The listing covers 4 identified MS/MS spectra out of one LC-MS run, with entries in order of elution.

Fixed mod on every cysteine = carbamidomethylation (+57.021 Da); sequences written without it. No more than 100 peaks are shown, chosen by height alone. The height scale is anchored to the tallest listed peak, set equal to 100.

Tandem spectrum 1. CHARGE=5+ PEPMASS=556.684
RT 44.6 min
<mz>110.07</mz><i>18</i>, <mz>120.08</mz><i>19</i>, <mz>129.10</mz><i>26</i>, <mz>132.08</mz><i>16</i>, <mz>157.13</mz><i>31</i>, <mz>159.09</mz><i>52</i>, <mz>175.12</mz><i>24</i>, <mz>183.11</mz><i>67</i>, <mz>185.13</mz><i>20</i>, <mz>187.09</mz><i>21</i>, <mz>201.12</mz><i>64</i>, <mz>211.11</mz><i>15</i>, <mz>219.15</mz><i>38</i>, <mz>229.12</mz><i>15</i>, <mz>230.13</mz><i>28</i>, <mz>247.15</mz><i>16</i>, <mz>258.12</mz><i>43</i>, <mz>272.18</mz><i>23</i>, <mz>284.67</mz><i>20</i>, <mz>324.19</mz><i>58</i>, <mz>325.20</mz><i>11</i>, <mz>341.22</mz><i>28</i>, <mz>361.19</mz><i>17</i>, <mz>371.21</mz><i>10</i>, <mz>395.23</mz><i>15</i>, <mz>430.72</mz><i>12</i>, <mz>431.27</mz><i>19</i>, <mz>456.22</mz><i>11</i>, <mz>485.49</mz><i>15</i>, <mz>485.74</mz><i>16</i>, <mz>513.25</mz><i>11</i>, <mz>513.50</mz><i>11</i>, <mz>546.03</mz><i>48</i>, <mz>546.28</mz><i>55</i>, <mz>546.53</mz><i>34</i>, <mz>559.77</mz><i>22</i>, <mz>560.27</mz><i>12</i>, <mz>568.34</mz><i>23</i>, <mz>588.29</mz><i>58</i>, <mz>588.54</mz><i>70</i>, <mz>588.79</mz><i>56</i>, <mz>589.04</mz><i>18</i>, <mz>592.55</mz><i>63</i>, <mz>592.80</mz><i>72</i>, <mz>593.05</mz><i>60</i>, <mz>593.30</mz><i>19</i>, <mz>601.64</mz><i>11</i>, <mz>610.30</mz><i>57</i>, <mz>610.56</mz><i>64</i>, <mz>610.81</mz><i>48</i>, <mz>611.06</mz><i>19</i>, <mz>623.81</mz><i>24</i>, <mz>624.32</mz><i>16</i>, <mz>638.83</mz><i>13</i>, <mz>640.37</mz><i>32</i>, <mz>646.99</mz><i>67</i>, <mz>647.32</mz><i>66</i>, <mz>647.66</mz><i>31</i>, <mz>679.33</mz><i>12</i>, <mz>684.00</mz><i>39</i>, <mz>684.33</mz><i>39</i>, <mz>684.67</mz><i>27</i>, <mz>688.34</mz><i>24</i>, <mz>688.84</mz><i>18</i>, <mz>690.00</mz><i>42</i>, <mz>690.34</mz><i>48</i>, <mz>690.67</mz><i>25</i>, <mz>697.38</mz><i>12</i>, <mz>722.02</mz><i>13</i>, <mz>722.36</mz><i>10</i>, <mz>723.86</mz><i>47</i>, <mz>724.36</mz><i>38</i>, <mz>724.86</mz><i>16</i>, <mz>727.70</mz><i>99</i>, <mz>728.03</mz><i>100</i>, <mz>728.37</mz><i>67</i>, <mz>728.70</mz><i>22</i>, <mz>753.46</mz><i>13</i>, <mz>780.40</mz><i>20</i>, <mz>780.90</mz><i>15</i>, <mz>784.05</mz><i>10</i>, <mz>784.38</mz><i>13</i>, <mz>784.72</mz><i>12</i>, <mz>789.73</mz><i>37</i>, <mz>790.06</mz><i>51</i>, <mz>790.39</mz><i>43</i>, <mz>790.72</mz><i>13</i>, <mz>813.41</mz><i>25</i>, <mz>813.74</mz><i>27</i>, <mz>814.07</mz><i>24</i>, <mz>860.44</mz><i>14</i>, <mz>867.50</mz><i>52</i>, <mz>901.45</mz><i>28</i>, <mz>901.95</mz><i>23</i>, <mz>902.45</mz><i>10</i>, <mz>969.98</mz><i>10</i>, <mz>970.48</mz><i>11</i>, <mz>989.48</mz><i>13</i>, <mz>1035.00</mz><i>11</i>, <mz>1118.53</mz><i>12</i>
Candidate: EVLAWLEHNQLAEKEEYEHQKR [firm]
PTMs: none; Chemical formula: C123H187N35O39; Explained intensity: 55%; Neutral mass: 2778.384 Da
Peaks accounted for:
- 175.12: y(1)
- 431.27: y(3)
- 568.34: y(4)
- 284.67: y(4)++
- 697.38: y(5)
- 860.44: y(6)
- 430.72: y(6)++
- 989.48: y(7)
- 1118.53: y(8)
- 559.77: y(8)++
- 623.81: y(9)++
- 688.34: y(10)++
- 723.86: y(11)++
- 780.40: y(12)++
- 901.45: y(14)++
- 969.98: y(15)++
- 646.99: y(15)+++
- 690.00: y(16)+++
- 727.70: y(17)+++
- 789.73: y(18)+++
- 813.41: y(19)+++
- 229.12: b(2)
- 679.33: y(10)-H2O++
- 211.11: b(2)-H2O
- 324.19: b(3)-H2O
- 395.23: b(4)-H2O
- 201.12: a(2)
- 157.13: internal LA-CO
- 185.13: internal LA
- 230.13: internal AW-CO
- 258.12: internal AW
- 371.21: internal LAW
- 110.07: Imm-H
- 159.09: Imm-W
- 325.20: b(3)-H2O M+1
- 560.27: y(8)++ M+1
- 624.32: y(9)++ M+1
- 647.32: y(15)+++ M+1
- 647.66: y(15)+++ M+2
- 688.84: y(10)++ M+1
- 690.34: y(16)+++ M+1
- 690.67: y(16)+++ M+2
- 724.36: y(11)++ M+1
- 724.86: y(11)++ M+2
- 728.03: y(17)+++ M+1
- 728.37: y(17)+++ M+2
- 728.70: y(17)+++ M+3
- 780.90: y(12)++ M+1
- 790.06: y(18)+++ M+1
- 790.39: y(18)+++ M+2
- 790.72: y(18)+++ M+3
- 813.74: y(19)+++ M+1
- 814.07: y(19)+++ M+2
- 901.95: y(14)++ M+1
- 902.45: y(14)++ M+2
- 970.48: y(15)++ M+1

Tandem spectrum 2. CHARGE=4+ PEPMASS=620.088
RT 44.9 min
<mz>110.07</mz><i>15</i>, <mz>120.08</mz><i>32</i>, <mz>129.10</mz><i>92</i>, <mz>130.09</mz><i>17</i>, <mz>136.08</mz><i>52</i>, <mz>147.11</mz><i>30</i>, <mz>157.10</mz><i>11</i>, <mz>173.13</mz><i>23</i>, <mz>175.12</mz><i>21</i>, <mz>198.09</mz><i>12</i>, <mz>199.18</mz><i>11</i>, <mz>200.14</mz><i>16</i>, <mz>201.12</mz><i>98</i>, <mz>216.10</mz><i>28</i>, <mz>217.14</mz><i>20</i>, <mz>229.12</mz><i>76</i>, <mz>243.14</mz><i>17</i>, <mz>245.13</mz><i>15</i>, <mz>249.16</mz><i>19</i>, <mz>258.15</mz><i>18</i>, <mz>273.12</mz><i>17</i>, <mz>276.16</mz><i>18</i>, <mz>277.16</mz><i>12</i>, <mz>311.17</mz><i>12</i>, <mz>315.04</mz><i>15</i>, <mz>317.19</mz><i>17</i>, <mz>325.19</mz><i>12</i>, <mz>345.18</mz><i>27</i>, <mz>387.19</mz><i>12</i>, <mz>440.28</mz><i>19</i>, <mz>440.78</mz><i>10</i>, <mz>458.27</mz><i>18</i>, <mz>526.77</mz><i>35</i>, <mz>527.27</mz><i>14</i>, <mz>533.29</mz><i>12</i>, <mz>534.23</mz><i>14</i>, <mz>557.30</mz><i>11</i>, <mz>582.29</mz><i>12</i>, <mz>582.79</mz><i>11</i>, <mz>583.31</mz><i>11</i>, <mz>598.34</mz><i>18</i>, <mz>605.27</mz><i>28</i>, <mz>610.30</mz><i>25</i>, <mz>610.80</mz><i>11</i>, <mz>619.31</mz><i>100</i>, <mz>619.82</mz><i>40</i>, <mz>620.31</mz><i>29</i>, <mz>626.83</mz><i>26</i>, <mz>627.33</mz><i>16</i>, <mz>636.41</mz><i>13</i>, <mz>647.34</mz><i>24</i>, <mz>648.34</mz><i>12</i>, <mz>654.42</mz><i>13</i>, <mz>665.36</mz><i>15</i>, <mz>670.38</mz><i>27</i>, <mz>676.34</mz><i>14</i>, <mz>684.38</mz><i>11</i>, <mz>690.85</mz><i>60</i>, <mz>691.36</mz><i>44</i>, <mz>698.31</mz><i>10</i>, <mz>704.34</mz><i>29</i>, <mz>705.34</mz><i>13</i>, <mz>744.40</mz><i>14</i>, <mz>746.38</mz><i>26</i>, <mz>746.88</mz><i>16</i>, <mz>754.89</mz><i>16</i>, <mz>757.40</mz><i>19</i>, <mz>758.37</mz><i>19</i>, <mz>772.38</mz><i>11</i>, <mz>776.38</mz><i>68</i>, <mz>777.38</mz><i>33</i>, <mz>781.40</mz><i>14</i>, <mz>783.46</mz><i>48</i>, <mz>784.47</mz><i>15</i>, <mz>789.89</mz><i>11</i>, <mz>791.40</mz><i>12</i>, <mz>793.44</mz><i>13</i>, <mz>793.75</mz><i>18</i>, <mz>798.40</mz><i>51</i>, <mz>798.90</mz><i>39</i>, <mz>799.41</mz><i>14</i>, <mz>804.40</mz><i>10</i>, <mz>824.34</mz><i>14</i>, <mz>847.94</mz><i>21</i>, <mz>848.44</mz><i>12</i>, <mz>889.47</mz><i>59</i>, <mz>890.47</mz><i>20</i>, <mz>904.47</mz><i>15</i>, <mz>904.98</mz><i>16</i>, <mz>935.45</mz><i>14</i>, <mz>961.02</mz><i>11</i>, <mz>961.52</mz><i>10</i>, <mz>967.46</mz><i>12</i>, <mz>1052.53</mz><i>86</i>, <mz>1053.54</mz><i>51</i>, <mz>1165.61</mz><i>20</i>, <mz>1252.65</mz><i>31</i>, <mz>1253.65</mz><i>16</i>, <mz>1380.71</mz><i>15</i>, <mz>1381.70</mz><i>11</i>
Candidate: VEEAKLLVSQGASIYIENKEEK [firm]
PTMs: none; Chemical formula: C109H181N27O38; Explained intensity: 65%; Neutral mass: 2476.323 Da
Peaks accounted for:
- 147.11: y(1)
- 276.16: y(2)
- 533.29: y(4)
- 647.34: y(5)
- 776.38: y(6)
- 889.47: y(7)
- 1052.53: y(8)
- 526.77: y(8)++
- 1165.61: y(9)
- 583.31: y(9)++
- 1252.65: y(10)
- 626.83: y(10)++
- 1380.71: y(12)
- 690.85: y(12)++
- 754.89: y(13)++
- 798.40: y(14)++
- 847.94: y(15)++
- 904.47: y(16)++
- 961.02: y(17)++
- 229.12: b(2)
- 557.30: b(5)
- 670.38: b(6)
- 783.46: b(7)
- 129.10: y(1)-H2O
- 130.09: y(1)-NH3
- 258.15: y(2)-H2O
- 387.19: y(3)-H2O
- 758.37: y(6)-H2O
- 746.38: y(13)-NH3++
- 789.89: y(14)-NH3++
- 201.12: a(2)
- 198.09: internal SQ-H2O
- 200.14: internal AK
- 216.10: internal SQ
- 243.14: internal IE
- 249.16: internal IY-CO
- 273.12: internal SQG
- 277.16: internal IY
- 136.08: Imm-Y
- 527.27: y(8)++ M+1
- 627.33: y(10)++ M+1
- 648.34: y(5) M+1
- 691.36: y(12)++ M+1
- 746.88: y(13)-NH3++ M+1
- 777.38: y(6) M+1
- 784.47: b(7) M+1
- 798.90: y(14)++ M+1
- 799.41: y(14)++ M+2
- 848.44: y(15)++ M+1
- 890.47: y(7) M+1
- 904.98: y(16)++ M+1
- 961.52: y(17)++ M+1
- 1053.54: y(8) M+1
- 1253.65: y(10) M+1
- 1381.70: y(12) M+1

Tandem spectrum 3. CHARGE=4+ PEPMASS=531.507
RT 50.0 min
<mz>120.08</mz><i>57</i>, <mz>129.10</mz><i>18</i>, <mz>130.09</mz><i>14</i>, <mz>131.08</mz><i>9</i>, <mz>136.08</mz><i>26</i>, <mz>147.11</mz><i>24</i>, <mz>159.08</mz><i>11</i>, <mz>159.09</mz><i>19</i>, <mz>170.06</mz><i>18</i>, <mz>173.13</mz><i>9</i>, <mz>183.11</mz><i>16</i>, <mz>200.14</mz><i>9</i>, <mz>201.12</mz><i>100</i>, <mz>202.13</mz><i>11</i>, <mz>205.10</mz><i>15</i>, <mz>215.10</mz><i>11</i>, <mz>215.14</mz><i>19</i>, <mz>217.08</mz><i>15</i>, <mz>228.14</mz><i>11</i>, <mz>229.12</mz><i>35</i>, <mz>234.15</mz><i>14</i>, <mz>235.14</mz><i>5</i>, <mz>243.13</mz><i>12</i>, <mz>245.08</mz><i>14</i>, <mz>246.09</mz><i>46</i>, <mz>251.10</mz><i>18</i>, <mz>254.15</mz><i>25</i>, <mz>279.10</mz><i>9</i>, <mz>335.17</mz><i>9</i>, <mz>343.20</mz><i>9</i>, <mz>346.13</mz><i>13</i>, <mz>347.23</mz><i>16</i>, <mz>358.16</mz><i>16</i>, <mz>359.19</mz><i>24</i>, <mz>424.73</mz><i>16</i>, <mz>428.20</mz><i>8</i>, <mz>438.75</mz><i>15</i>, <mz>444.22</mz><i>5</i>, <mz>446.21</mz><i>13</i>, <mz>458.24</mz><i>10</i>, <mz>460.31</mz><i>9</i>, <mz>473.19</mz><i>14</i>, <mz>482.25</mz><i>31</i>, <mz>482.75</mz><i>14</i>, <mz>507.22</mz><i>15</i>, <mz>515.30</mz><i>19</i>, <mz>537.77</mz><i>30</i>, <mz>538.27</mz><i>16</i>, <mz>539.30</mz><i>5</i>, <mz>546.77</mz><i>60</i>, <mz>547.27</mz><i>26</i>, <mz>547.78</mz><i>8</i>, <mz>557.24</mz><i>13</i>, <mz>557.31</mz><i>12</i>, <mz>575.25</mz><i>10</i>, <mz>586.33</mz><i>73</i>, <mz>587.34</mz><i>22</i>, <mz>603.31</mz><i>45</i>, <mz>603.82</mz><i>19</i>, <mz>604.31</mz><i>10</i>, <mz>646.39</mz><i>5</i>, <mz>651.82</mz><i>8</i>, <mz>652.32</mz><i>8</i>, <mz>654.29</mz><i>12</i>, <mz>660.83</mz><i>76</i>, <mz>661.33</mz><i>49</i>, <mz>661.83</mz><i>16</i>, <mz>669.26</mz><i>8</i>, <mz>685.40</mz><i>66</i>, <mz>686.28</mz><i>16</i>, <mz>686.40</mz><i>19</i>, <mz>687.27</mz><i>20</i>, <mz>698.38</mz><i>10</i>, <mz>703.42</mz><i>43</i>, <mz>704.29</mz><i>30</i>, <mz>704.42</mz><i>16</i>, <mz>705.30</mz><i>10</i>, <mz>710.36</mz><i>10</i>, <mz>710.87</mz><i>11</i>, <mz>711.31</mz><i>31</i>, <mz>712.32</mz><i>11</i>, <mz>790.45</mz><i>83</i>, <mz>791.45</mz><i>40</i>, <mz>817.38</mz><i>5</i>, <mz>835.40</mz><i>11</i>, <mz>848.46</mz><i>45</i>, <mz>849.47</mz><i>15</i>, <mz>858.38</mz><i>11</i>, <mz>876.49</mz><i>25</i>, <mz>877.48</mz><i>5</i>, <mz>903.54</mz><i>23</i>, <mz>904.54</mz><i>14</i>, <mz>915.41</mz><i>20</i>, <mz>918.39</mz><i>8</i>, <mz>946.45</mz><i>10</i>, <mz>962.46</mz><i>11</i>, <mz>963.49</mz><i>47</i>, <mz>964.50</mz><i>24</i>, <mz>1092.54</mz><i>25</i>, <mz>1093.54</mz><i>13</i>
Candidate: MNLSEEVDLEDYVARPDK [firm]
PTMs: none; Chemical formula: C90H143N23O34S; Explained intensity: 66%; Neutral mass: 2121.999 Da
Peaks accounted for:
- 147.11: y(1)
- 515.30: y(4)
- 586.33: y(5)
- 685.40: y(6)
- 343.20: y(6)++
- 848.46: y(7)
- 424.73: y(7)++
- 963.49: y(8)
- 482.25: y(8)++
- 1092.54: y(9)
- 546.77: y(9)++
- 603.31: y(10)++
- 660.83: y(11)++
- 710.36: y(12)++
- 246.09: b(2)
- 446.21: b(4)
- 575.25: b(5)
- 704.29: b(6)
- 918.39: b(8)
- 129.10: y(1)-H2O
- 130.09: y(1)-NH3
- 537.77: y(9)-H2O++
- 651.82: y(11)-H2O++
- 428.20: b(4)-H2O
- 557.24: b(5)-H2O
- 686.28: b(6)-H2O
- 687.27: b(6)-NH3
- 173.13: internal LS-CO
- 183.11: internal LS-H2O
- 200.14: internal NL-CO
- 201.12: internal LS
- 215.10: internal VD
- 215.14: internal LE-CO
- 217.08: internal SE
- 228.14: internal NL
- 229.12: internal EV
- 243.13: internal LE
- 245.08: internal ED
- 251.10: internal DY-CO
- 279.10: internal DY
- 346.13: internal SEE
- 358.16: internal EEV
- 473.19: internal EEVD
- 136.08: Imm-Y
- 202.13: internal LS M+1
- 482.75: y(8)++ M+1
- 538.27: y(9)-H2O++ M+1
- 547.27: y(9)++ M+1
- 587.34: y(5) M+1
- 603.82: y(10)++ M+1
- 604.31: y(10)++ M+2
- 652.32: y(11)-H2O++ M+1
- 661.33: y(11)++ M+1
- 661.83: y(11)++ M+2
- 686.40: y(6) M+1
- 705.30: b(6) M+1
- 710.87: y(12)++ M+1
- 964.50: y(8) M+1
- 1093.54: y(9) M+1

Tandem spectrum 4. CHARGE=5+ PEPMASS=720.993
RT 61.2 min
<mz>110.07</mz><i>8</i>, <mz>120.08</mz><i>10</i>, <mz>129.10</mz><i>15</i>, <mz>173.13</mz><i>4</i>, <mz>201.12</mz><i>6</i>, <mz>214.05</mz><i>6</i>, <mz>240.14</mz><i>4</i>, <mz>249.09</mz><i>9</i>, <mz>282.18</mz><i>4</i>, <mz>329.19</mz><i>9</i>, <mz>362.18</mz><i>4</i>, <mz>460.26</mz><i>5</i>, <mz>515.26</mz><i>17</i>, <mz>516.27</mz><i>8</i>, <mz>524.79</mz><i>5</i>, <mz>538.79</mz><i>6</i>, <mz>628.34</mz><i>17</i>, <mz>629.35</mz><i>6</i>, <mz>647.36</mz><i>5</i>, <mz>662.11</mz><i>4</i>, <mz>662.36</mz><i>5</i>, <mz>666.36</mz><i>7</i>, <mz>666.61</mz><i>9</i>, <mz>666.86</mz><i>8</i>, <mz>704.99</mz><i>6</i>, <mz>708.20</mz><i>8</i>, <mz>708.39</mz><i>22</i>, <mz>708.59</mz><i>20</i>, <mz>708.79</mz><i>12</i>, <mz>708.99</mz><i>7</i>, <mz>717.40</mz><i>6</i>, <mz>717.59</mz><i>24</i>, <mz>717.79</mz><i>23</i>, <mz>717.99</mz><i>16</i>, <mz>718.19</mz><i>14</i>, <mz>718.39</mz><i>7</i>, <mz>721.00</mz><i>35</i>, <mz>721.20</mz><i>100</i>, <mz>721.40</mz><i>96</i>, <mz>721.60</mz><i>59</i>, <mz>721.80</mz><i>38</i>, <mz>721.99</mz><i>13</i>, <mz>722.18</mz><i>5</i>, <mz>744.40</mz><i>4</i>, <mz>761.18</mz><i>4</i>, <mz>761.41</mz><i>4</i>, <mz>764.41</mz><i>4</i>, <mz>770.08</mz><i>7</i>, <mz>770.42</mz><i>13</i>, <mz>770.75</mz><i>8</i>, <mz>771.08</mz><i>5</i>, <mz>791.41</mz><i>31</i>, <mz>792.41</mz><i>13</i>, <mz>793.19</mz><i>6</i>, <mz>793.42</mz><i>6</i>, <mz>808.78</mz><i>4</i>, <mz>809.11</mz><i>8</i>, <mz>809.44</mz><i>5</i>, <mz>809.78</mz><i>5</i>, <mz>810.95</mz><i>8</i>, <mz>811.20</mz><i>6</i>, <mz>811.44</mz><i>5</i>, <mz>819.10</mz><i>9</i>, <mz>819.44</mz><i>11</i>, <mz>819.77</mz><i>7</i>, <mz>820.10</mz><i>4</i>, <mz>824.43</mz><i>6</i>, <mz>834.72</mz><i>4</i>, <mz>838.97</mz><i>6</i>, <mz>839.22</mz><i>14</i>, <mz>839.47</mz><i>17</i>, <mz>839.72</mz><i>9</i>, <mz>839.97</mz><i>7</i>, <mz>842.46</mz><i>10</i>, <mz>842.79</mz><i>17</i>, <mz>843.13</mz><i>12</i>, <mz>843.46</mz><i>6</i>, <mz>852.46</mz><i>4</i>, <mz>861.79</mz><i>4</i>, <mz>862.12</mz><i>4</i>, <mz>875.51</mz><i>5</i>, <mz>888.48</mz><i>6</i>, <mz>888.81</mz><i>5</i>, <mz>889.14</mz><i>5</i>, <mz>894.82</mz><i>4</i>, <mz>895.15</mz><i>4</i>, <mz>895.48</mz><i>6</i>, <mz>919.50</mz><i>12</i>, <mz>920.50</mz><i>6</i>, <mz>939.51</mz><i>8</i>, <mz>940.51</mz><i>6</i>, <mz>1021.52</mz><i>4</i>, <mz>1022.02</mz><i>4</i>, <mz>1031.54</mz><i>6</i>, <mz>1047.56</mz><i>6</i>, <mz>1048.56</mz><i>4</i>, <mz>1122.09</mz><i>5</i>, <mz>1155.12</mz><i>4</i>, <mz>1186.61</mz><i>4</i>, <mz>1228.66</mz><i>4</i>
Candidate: TM(ox)LAKAVAHHTTAAFIRVVGSEFVQKYLGEGPR [good]
PTMs: oxidation on M2; Chemical formula: C162H258N46O45S; Explained intensity: 37%; Neutral mass: 3599.929 Da
Peaks accounted for:
- 329.19: y(3)
- 515.26: y(5)
- 628.34: y(6)
- 791.41: y(7)
- 919.50: y(8)
- 460.26: y(8)++
- 1047.56: y(9)
- 647.36: y(11)++
- 808.78: y(22)+++
- 842.46: y(23)+++
- 249.09: b(2)
- 362.18: b(3)
- 939.51: b(9)
- 538.79: b(10)++
- 770.08: b(22)+++
- 819.10: b(23)+++
- 894.82: b(25)+++
- 824.43: y(15)-H2O++
- 875.51: b(9)-CH4SO
- 717.59: precursor-NH3^5
- 110.07: Imm-H
- 120.08: Imm-F
- 629.35: y(6) M+1
- 717.79: precursor-NH3^5 M+1
- 717.99: precursor-NH3^5 M+2
- 718.19: precursor-NH3^5 M+3
- 770.42: b(22)+++ M+1
- 770.75: b(22)+++ M+2
- 792.41: y(7) M+1
- 809.11: y(22)+++ M+1
- 809.44: y(22)+++ M+2
- 809.78: y(22)+++ M+3
- 819.44: b(23)+++ M+1
- 819.77: b(23)+++ M+2
- 820.10: b(23)+++ M+3
- 842.79: y(23)+++ M+1
- 843.13: y(23)+++ M+2
- 843.46: y(23)+++ M+3
- 895.15: b(25)+++ M+1
- 895.48: b(25)+++ M+2
- 920.50: y(8) M+1
- 940.51: b(9) M+1
- 1048.56: y(9) M+1

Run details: The origin of the sample is Homo sapiens. Digestion: trypsin. The spectra were recorded with HCD fragmentation.